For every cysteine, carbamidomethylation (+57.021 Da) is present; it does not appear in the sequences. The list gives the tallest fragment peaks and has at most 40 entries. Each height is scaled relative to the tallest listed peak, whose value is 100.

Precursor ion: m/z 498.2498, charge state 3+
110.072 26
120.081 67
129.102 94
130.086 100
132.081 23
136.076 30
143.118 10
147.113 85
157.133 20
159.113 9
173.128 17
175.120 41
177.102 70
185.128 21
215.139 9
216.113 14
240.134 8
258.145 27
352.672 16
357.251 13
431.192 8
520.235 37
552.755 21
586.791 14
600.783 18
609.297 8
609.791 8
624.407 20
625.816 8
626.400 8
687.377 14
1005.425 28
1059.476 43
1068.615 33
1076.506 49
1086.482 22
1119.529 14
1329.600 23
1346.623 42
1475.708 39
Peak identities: nothing assigned
Interpretation: no peptide assigned
Precursor neutral mass: 1491.728 Da

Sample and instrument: Origin (species): Verticillium dahliae JR2. Sample conditions: strain: JR2; material: mycelium; medium: simulated xylem medium; time: 2 days; extract: GFP pull-down eluate. Protease for the digest: trypsin. Spectra from Q Exactive HF. Peaks come from MaxQuant's processed lists, in which most multiply charged fragments are given as 1+.